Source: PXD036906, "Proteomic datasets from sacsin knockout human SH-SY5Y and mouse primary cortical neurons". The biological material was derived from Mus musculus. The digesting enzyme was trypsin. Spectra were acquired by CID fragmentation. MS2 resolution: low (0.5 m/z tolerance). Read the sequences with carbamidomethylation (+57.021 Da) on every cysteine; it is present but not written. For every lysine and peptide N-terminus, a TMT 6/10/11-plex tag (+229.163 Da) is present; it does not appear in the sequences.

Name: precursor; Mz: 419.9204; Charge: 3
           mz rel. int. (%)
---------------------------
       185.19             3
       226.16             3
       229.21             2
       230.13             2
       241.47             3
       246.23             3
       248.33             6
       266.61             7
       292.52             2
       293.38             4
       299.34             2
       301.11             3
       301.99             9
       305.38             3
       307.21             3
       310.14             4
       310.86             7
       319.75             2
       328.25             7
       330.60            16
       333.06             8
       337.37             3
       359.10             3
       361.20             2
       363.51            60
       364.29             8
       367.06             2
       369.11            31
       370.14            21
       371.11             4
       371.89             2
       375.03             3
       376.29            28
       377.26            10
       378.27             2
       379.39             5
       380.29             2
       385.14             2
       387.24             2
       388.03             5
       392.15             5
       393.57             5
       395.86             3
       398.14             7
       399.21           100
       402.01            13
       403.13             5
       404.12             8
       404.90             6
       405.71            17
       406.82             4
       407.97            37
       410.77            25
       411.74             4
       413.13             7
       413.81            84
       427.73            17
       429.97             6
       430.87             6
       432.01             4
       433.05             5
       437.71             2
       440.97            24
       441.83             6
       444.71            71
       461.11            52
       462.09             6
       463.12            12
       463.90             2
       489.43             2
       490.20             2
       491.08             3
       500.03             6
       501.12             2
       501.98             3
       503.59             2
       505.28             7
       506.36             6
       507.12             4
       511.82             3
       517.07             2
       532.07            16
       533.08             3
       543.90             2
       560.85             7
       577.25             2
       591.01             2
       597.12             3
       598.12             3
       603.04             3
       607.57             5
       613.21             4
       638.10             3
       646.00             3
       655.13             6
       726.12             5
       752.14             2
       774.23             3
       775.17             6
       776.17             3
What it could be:
* LLQAAAGASAR (99%)
Calculated monoisotopic mass: 1256.7404 Da
Share of listed intensity explained: 41%
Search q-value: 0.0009
Order taken from the database: L1-L2, Q3-A4, S9-R11
Labelled peaks: {"301.99": "y7++", "333.06": "y3", "363.51": "b5++", "399.21": "b6++", "402.01": "y9++", "404.12": "y4", "413.81": "precursor-H2O+++", "427.73": "b7++", "461.11": "y5", "462.09": "y5 iso1", "463.12": "b8++", "532.07": "y6", "533.08": "y6 iso1"}